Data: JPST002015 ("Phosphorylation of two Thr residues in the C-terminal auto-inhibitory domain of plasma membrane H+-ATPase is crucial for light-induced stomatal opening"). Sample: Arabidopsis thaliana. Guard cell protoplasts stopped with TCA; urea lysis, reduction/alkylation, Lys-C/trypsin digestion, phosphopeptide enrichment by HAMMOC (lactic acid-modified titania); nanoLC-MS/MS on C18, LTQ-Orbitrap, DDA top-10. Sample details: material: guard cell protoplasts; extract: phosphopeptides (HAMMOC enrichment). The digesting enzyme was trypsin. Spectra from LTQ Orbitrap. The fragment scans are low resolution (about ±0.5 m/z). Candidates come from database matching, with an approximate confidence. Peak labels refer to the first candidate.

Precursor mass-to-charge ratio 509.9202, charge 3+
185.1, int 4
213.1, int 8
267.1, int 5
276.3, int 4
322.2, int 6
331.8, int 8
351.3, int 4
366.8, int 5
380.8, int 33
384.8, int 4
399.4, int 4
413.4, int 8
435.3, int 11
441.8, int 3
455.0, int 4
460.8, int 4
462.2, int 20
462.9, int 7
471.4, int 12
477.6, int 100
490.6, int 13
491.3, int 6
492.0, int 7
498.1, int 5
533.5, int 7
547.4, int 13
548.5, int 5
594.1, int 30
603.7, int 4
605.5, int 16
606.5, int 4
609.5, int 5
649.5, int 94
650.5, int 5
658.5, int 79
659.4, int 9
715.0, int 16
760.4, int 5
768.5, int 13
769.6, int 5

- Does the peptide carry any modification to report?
  Yes, phosphorylation on S4.

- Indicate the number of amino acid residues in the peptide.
  It contains 12 residues.

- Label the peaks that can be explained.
  267.1 b5-H3PO4^2+; 322.2 y2; 331.8 b6-H3PO4^2+; 351.3 b3; 380.8 b6^2+; 384.8 y6^2+; 413.4 b7-H3PO4^2+; 435.3 y3; 441.8 b8-H3PO4^2+; 462.2 b7^2+; 477.6 precursor-H3PO4^3+; 490.6 b8^2+; 498.1 b9-H3PO4^2+; 547.4 b9^2+; 603.7 b10^2+; 605.5 y5; 606.5 y5 isotope; 760.4 b6; 768.5 y6; 769.6 y6 isotope

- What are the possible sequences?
  RGHS[Phospho]IEYGILFR (confidence 99%)

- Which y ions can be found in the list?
  y2, y3, y5 and y6.

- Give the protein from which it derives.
  (thale cress) hypothetical protein (At1g27850, A0A7G2DTM2), residues 22 to 33; the same sequence is also encoded elsewhere (other genes: 3).

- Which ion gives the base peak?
  The m/z 477.6 peak is precursor-H3PO4^3+, meaning the whole peptide after loss of phosphoric acid.